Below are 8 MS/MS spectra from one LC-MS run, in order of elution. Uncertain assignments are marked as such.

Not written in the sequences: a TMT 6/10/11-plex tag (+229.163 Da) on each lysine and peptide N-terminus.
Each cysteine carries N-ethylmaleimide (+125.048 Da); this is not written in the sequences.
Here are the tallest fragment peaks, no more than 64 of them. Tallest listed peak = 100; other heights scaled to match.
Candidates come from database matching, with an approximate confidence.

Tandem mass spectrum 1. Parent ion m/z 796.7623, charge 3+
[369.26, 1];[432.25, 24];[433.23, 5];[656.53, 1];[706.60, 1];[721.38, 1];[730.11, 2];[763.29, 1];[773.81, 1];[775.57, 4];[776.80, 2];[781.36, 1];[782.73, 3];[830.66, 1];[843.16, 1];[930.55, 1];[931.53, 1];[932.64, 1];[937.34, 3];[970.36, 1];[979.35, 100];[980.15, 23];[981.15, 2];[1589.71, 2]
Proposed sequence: SDPRDPTSLLFPESELSIR 60% or something unlisted 40%
Neutral mass: 2387.265 Da
Assignments:
[369.26, 1] = ?;[432.25, 24] = b2;[433.23, 5] = b2 isotope;[656.53, 1] = ?;[706.60, 1] = ?;[721.38, 1] = ?;[730.11, 2] = b11^2+;[763.29, 1] = ?;[773.81, 1] = ?;[775.57, 4] = ?;[776.80, 2] = ?;[781.36, 1] = ?;[782.73, 3] = ?;[830.66, 1] = ?;[843.16, 1] = ?;[930.55, 1] = ?;[931.53, 1] = ?;[932.64, 1] = ?;[937.34, 3] = ?;[970.36, 1] = ?;[979.35, 100] = y17^2+;[980.15, 23] = ?;[981.15, 2] = ?;[1589.71, 2] = ?

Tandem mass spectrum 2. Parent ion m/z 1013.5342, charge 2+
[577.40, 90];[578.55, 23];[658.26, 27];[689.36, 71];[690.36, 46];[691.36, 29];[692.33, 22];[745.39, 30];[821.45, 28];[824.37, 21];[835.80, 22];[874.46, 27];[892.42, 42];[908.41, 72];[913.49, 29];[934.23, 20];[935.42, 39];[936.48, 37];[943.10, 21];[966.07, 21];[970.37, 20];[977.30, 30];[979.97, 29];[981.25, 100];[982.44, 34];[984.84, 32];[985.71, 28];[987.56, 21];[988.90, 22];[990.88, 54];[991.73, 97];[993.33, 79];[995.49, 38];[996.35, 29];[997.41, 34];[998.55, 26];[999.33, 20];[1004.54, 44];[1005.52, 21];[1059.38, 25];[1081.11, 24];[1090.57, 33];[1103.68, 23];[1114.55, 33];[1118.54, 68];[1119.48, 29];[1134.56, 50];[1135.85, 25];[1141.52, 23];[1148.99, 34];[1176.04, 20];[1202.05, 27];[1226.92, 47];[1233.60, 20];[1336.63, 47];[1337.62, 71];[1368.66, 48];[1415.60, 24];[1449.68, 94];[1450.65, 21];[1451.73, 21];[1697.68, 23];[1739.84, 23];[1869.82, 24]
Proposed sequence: CTVSFLLSEDGSGK 99%
Explained intensity: 32%
Neutral mass: 2025.054 Da
Assignments:
[577.40, 90] = y4;[578.55, 23] = y4 isotope;[658.26, 27] = b3;[689.36, 71] = ?;[690.36, 46] = ?;[691.36, 29] = ?;[692.33, 22] = y5;[745.39, 30] = b4;[821.45, 28] = y6;[824.37, 21] = ?;[835.80, 22] = ?;[874.46, 27] = b5-H2O;[892.42, 42] = b5;[908.41, 72] = y7;[913.49, 29] = ?;[934.23, 20] = ?;[935.42, 39] = ?;[936.48, 37] = ?;[943.10, 21] = ?;[966.07, 21] = ?;[970.37, 20] = ?;[977.30, 30] = ?;[979.97, 29] = ?;[981.25, 100] = ?;[982.44, 34] = ?;[984.84, 32] = ?;[985.71, 28] = ?;[987.56, 21] = b6-H2O;[988.90, 22] = ?;[990.88, 54] = ?;[991.73, 97] = ?;[993.33, 79] = ?;[995.49, 38] = ?;[996.35, 29] = ?;[997.41, 34] = ?;[998.55, 26] = ?;[999.33, 20] = ?;[1004.54, 44] = precursor-H2O^2+;[1005.52, 21] = b6;[1059.38, 25] = ?;[1081.11, 24] = ?;[1090.57, 33] = ?;[1103.68, 23] = ?;[1114.55, 33] = ?;[1118.54, 68] = b7;[1119.48, 29] = b7 isotope;[1134.56, 50] = y9;[1135.85, 25] = ?;[1141.52, 23] = ?;[1148.99, 34] = ?;[1176.04, 20] = ?;[1202.05, 27] = ?;[1226.92, 47] = ?;[1233.60, 20] = ?;[1336.63, 47] = ?;[1337.62, 71] = ?;[1368.66, 48] = y11;[1415.60, 24] = ?;[1449.68, 94] = b10;[1450.65, 21] = b10 isotope;[1451.73, 21] = ?;[1697.68, 23] = ?;[1739.84, 23] = ?;[1869.82, 24] = ?

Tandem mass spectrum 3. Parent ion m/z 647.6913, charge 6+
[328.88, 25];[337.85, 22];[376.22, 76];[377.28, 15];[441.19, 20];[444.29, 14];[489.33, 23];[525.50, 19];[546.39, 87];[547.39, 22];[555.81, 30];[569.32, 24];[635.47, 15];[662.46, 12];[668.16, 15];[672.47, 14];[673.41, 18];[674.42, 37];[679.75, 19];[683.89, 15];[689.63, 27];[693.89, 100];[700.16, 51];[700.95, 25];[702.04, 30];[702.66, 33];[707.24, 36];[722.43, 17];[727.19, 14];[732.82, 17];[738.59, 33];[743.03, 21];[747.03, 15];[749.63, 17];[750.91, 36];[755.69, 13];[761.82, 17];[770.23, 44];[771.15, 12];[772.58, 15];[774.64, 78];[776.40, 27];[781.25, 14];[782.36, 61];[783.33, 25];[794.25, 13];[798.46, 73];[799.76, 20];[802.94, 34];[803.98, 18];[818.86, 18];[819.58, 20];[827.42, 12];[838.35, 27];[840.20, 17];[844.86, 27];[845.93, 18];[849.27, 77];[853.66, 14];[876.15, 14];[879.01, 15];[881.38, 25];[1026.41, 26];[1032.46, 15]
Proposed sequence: FFEEVNDPAKNDALEKVEDDTLQGLK 90%
Explained intensity: 21%
Neutral mass: 3880.104 Da
Assignments:
[328.88, 25] = ?;[337.85, 22] = y4^2+;[376.22, 76] = y1;[377.28, 15] = ?;[441.19, 20] = ?;[444.29, 14] = ?;[489.33, 23] = y2;[525.50, 19] = ?;[546.39, 87] = y3;[547.39, 22] = y3 isotope;[555.81, 30] = ?;[569.32, 24] = ?;[635.47, 15] = ?;[662.46, 12] = ?;[668.16, 15] = ?;[672.47, 14] = ?;[673.41, 18] = ?;[674.42, 37] = y4;[679.75, 19] = ?;[683.89, 15] = ?;[689.63, 27] = ?;[693.89, 100] = ?;[700.16, 51] = ?;[700.95, 25] = ?;[702.04, 30] = ?;[702.66, 33] = ?;[707.24, 36] = ?;[722.43, 17] = ?;[727.19, 14] = ?;[732.82, 17] = ?;[738.59, 33] = ?;[743.03, 21] = ?;[747.03, 15] = ?;[749.63, 17] = ?;[750.91, 36] = ?;[755.69, 13] = ?;[761.82, 17] = ?;[770.23, 44] = ?;[771.15, 12] = ?;[772.58, 15] = ?;[774.64, 78] = ?;[776.40, 27] = ?;[781.25, 14] = ?;[782.36, 61] = b4;[783.33, 25] = b4 isotope;[794.25, 13] = ?;[798.46, 73] = ?;[799.76, 20] = ?;[802.94, 34] = ?;[803.98, 18] = ?;[818.86, 18] = ?;[819.58, 20] = ?;[827.42, 12] = ?;[838.35, 27] = ?;[840.20, 17] = ?;[844.86, 27] = ?;[845.93, 18] = ?;[849.27, 77] = ?;[853.66, 14] = ?;[876.15, 14] = ?;[879.01, 15] = ?;[881.38, 25] = b5;[1026.41, 26] = ?;[1032.46, 15] = ?

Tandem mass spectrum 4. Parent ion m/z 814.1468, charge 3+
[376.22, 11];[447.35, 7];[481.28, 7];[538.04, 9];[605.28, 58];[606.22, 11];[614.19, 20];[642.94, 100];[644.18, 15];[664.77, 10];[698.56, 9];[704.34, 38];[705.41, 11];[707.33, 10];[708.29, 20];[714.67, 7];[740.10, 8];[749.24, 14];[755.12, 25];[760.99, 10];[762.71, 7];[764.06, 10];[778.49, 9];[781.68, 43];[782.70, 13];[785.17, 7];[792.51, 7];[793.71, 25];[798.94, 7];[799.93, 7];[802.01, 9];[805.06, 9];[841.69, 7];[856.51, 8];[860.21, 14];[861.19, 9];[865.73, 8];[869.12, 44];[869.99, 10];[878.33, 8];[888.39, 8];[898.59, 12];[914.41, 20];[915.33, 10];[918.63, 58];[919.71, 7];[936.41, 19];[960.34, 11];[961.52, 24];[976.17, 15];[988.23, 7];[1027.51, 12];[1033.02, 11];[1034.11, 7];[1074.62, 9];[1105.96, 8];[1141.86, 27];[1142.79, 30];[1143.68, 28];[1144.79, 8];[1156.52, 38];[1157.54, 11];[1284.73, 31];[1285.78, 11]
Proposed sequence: MEDVPLLEPLICKK 99%
Explained intensity: 51%
Neutral mass: 2439.419 Da
Assignments:
[376.22, 11] = y1;[447.35, 7] = ?;[481.28, 7] = y3^2+;[538.04, 9] = ?;[605.28, 58] = b3;[606.22, 11] = b3 isotope;[614.19, 20] = ?;[642.94, 100] = y6^2+;[644.18, 15] = ?;[664.77, 10] = ?;[698.56, 9] = y7-H2O^2+;[704.34, 38] = b4;[705.41, 11] = b4 isotope;[707.33, 10] = y7^2+;[708.29, 20] = ?;[714.67, 7] = ?;[740.10, 8] = ?;[749.24, 14] = ?;[755.12, 25] = ?;[760.99, 10] = ?;[762.71, 7] = ?;[764.06, 10] = y8^2+;[778.49, 9] = ?;[781.68, 43] = ?;[782.70, 13] = ?;[785.17, 7] = ?;[792.51, 7] = ?;[793.71, 25] = ?;[798.94, 7] = ?;[799.93, 7] = ?;[802.01, 9] = ?;[805.06, 9] = ?;[841.69, 7] = ?;[856.51, 8] = ?;[860.21, 14] = ?;[861.19, 9] = ?;[865.73, 8] = ?;[869.12, 44] = y10^2+;[869.99, 10] = ?;[878.33, 8] = ?;[888.39, 8] = ?;[898.59, 12] = ?;[914.41, 20] = b6;[915.33, 10] = b6 isotope;[918.63, 58] = y11^2+;[919.71, 7] = ?;[936.41, 19] = ?;[960.34, 11] = ?;[961.52, 24] = y3;[976.17, 15] = y12^2+;[988.23, 7] = ?;[1027.51, 12] = b7;[1033.02, 11] = b13^2+;[1034.11, 7] = ?;[1074.62, 9] = y4;[1105.96, 8] = ?;[1141.86, 27] = ?;[1142.79, 30] = ?;[1143.68, 28] = ?;[1144.79, 8] = ?;[1156.52, 38] = b8;[1157.54, 11] = b8 isotope;[1284.73, 31] = y6;[1285.78, 11] = y6 isotope

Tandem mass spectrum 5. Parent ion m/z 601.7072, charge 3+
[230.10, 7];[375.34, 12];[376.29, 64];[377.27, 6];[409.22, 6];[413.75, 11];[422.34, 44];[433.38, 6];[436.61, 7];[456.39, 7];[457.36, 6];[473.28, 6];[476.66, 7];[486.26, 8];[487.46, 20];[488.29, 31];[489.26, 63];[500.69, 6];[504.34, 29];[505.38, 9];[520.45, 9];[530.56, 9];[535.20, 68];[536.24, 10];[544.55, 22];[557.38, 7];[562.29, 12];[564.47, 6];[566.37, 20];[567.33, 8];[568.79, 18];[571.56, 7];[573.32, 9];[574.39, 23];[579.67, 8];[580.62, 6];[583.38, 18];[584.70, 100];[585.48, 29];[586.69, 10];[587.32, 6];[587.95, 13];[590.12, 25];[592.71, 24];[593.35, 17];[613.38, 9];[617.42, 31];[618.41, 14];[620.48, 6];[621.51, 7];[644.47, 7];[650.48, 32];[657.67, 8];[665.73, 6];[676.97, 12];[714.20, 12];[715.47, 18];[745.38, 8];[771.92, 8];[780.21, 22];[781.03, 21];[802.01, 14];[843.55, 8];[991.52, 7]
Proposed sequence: SVLETIQSVLQK 90%
Explained intensity: 36%
Neutral mass: 1802.100 Da
Assignments:
[230.10, 7] = ?;[375.34, 12] = ?;[376.29, 64] = y1;[377.27, 6] = y1 isotope;[409.22, 6] = ?;[413.75, 11] = ?;[422.34, 44] = ?;[433.38, 6] = ?;[436.61, 7] = ?;[456.39, 7] = ?;[457.36, 6] = ?;[473.28, 6] = ?;[476.66, 7] = ?;[486.26, 8] = y2-H2O;[487.46, 20] = ?;[488.29, 31] = ?;[489.26, 63] = ?;[500.69, 6] = ?;[504.34, 29] = y2;[505.38, 9] = y2 isotope;[520.45, 9] = ?;[530.56, 9] = ?;[535.20, 68] = b8-H2O^2+;[536.24, 10] = ?;[544.55, 22] = b8^2+;[557.38, 7] = ?;[562.29, 12] = ?;[564.47, 6] = y8-H2O^2+;[566.37, 20] = ?;[567.33, 8] = ?;[568.79, 18] = ?;[571.56, 7] = ?;[573.32, 9] = y8^2+;[574.39, 23] = ?;[579.67, 8] = ?;[580.62, 6] = ?;[583.38, 18] = ?;[584.70, 100] = b9-H2O^2+;[585.48, 29] = ?;[586.69, 10] = ?;[587.32, 6] = ?;[587.95, 13] = ?;[590.12, 25] = ?;[592.71, 24] = ?;[593.35, 17] = ?;[613.38, 9] = ?;[617.42, 31] = y3;[618.41, 14] = y3 isotope;[620.48, 6] = ?;[621.51, 7] = ?;[644.47, 7] = ?;[650.48, 32] = b10^2+;[657.67, 8] = ?;[665.73, 6] = ?;[676.97, 12] = ?;[714.20, 12] = ?;[715.47, 18] = ?;[745.38, 8] = ?;[771.92, 8] = ?;[780.21, 22] = ?;[781.03, 21] = ?;[802.01, 14] = ?;[843.55, 8] = ?;[991.52, 7] = ?

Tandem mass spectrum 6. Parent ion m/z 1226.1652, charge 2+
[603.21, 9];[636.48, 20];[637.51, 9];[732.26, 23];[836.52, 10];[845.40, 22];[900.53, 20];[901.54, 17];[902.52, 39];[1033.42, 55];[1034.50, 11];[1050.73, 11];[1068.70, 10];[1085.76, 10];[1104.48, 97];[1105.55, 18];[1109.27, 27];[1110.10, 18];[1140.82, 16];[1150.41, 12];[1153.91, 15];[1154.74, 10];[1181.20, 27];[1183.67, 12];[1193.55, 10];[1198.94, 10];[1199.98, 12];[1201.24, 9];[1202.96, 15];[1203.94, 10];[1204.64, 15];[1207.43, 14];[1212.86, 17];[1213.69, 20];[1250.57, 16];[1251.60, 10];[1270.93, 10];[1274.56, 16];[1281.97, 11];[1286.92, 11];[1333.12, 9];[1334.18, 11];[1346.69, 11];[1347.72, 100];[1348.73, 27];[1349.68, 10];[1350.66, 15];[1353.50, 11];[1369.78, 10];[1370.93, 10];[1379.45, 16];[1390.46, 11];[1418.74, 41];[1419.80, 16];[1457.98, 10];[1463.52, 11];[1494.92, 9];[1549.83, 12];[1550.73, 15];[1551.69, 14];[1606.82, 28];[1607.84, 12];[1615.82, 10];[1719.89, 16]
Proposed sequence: DEEELGMAPAETLTVFLK 99%
Explained intensity: 53%
Neutral mass: 2450.316 Da
Assignments:
[603.21, 9] = b3;[636.48, 20] = y3;[637.51, 9] = y3 isotope;[732.26, 23] = b4;[836.52, 10] = y5;[845.40, 22] = b5;[900.53, 20] = ?;[901.54, 17] = ?;[902.52, 39] = b6;[1033.42, 55] = b7;[1034.50, 11] = b7 isotope;[1050.73, 11] = y7;[1068.70, 10] = ?;[1085.76, 10] = ?;[1104.48, 97] = b8;[1105.55, 18] = b8 isotope;[1109.27, 27] = ?;[1110.10, 18] = ?;[1140.82, 16] = ?;[1150.41, 12] = ?;[1153.91, 15] = ?;[1154.74, 10] = ?;[1181.20, 27] = ?;[1183.67, 12] = ?;[1193.55, 10] = ?;[1198.94, 10] = ?;[1199.98, 12] = ?;[1201.24, 9] = ?;[1202.96, 15] = ?;[1203.94, 10] = ?;[1204.64, 15] = ?;[1207.43, 14] = ?;[1212.86, 17] = ?;[1213.69, 20] = ?;[1250.57, 16] = y9;[1251.60, 10] = y9 isotope;[1270.93, 10] = ?;[1274.56, 16] = ?;[1281.97, 11] = ?;[1286.92, 11] = ?;[1333.12, 9] = ?;[1334.18, 11] = ?;[1346.69, 11] = ?;[1347.72, 100] = y10;[1348.73, 27] = y10 isotope;[1349.68, 10] = ?;[1350.66, 15] = ?;[1353.50, 11] = ?;[1369.78, 10] = ?;[1370.93, 10] = ?;[1379.45, 16] = ?;[1390.46, 11] = ?;[1418.74, 41] = y11;[1419.80, 16] = y11 isotope;[1457.98, 10] = ?;[1463.52, 11] = ?;[1494.92, 9] = ?;[1549.83, 12] = y12;[1550.73, 15] = ?;[1551.69, 14] = ?;[1606.82, 28] = y13;[1607.84, 12] = y13 isotope;[1615.82, 10] = b13;[1719.89, 16] = y14

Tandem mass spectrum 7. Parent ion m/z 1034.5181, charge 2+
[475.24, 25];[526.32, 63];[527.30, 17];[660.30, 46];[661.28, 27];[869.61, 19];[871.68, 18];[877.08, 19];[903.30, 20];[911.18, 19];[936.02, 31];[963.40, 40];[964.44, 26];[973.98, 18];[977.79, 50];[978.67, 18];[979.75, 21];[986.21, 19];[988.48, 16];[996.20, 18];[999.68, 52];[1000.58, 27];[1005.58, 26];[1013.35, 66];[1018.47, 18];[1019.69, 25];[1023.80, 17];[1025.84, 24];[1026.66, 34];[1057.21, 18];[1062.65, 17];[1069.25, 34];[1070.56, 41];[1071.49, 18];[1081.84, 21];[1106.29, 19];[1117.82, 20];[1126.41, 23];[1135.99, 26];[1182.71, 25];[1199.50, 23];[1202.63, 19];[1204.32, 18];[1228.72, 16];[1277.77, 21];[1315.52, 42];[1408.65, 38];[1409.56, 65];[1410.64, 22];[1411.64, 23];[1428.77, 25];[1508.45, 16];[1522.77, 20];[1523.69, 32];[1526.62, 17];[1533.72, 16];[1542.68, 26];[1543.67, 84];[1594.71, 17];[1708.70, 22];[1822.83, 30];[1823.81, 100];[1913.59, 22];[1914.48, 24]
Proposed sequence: MNANPLEAMLLDMGYR 90%
Explained intensity: 22%
Neutral mass: 2067.022 Da
Assignments:
[475.24, 25] = b2;[526.32, 63] = y4;[527.30, 17] = y4 isotope;[660.30, 46] = b4;[661.28, 27] = ?;[869.61, 19] = ?;[871.68, 18] = ?;[877.08, 19] = ?;[903.30, 20] = ?;[911.18, 19] = ?;[936.02, 31] = ?;[963.40, 40] = ?;[964.44, 26] = ?;[973.98, 18] = ?;[977.79, 50] = ?;[978.67, 18] = ?;[979.75, 21] = ?;[986.21, 19] = ?;[988.48, 16] = ?;[996.20, 18] = ?;[999.68, 52] = b7;[1000.58, 27] = b7 isotope;[1005.58, 26] = ?;[1013.35, 66] = ?;[1018.47, 18] = ?;[1019.69, 25] = ?;[1023.80, 17] = ?;[1025.84, 24] = ?;[1026.66, 34] = ?;[1057.21, 18] = ?;[1062.65, 17] = ?;[1069.25, 34] = y9;[1070.56, 41] = b8;[1071.49, 18] = b8 isotope;[1081.84, 21] = ?;[1106.29, 19] = ?;[1117.82, 20] = ?;[1126.41, 23] = ?;[1135.99, 26] = ?;[1182.71, 25] = ?;[1199.50, 23] = ?;[1202.63, 19] = ?;[1204.32, 18] = ?;[1228.72, 16] = ?;[1277.77, 21] = ?;[1315.52, 42] = ?;[1408.65, 38] = y12;[1409.56, 65] = ?;[1410.64, 22] = ?;[1411.64, 23] = ?;[1428.77, 25] = ?;[1508.45, 16] = ?;[1522.77, 20] = y13;[1523.69, 32] = ?;[1526.62, 17] = ?;[1533.72, 16] = ?;[1542.68, 26] = b12;[1543.67, 84] = ?;[1594.71, 17] = ?;[1708.70, 22] = ?;[1822.83, 30] = ?;[1823.81, 100] = ?;[1913.59, 22] = ?;[1914.48, 24] = ?

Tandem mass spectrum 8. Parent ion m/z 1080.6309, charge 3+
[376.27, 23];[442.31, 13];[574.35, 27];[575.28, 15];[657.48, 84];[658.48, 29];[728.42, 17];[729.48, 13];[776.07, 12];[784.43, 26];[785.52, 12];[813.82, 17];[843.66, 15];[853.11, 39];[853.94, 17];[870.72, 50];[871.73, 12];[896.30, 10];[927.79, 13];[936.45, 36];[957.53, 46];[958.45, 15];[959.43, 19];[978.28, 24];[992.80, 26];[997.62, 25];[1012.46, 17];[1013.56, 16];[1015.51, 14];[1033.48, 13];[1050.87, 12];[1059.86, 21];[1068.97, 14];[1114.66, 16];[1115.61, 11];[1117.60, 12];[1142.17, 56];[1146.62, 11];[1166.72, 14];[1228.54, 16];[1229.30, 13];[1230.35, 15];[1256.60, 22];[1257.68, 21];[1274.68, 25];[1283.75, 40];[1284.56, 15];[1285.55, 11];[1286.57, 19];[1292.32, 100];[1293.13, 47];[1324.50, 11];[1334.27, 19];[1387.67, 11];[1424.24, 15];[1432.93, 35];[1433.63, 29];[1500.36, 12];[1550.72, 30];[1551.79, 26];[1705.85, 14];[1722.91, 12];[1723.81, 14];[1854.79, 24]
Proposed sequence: VIPLEDPLGPAVITLLLDECPLPTK 90%
Explained intensity: 24%
Neutral mass: 3238.871 Da
Assignments:
[376.27, 23] = y1;[442.31, 13] = b2;[574.35, 27] = y3;[575.28, 15] = ?;[657.48, 84] = ?;[658.48, 29] = ?;[728.42, 17] = ?;[729.48, 13] = ?;[776.07, 12] = ?;[784.43, 26] = y5;[785.52, 12] = y5 isotope;[813.82, 17] = ?;[843.66, 15] = ?;[853.11, 39] = ?;[853.94, 17] = ?;[870.72, 50] = b15-H2O^2+;[871.73, 12] = ?;[896.30, 10] = ?;[927.79, 13] = ?;[936.45, 36] = b16^2+;[957.53, 46] = ?;[958.45, 15] = ?;[959.43, 19] = ?;[978.28, 24] = ?;[992.80, 26] = b17^2+;[997.62, 25] = ?;[1012.46, 17] = y6;[1013.56, 16] = ?;[1015.51, 14] = ?;[1033.48, 13] = ?;[1050.87, 12] = ?;[1059.86, 21] = ?;[1068.97, 14] = ?;[1114.66, 16] = b19^2+;[1115.61, 11] = ?;[1117.60, 12] = ?;[1142.17, 56] = ?;[1146.62, 11] = ?;[1166.72, 14] = ?;[1228.54, 16] = b20^2+;[1229.30, 13] = ?;[1230.35, 15] = y20^2+;[1256.60, 22] = y8;[1257.68, 21] = y8 isotope;[1274.68, 25] = ?;[1283.75, 40] = ?;[1284.56, 15] = ?;[1285.55, 11] = ?;[1286.57, 19] = ?;[1292.32, 100] = ?;[1293.13, 47] = ?;[1324.50, 11] = ?;[1334.27, 19] = ?;[1387.67, 11] = ?;[1424.24, 15] = ?;[1432.93, 35] = b24^2+;[1433.63, 29] = ?;[1500.36, 12] = ?;[1550.72, 30] = ?;[1551.79, 26] = ?;[1705.85, 14] = ?;[1722.91, 12] = ?;[1723.81, 14] = ?;[1854.79, 24] = ?

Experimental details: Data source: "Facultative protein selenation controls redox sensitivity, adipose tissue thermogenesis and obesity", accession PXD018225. In terms of species, the sample is from Mus musculus. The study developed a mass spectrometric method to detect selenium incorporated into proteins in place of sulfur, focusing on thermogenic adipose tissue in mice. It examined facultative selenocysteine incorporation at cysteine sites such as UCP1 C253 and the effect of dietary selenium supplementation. The proteins had been digested by trypsin. The peptide ions were fragmented by CID; the mass spectrometer was LTQ Orbitrap Velos. MS2 resolution: low (0.5 m/z tolerance).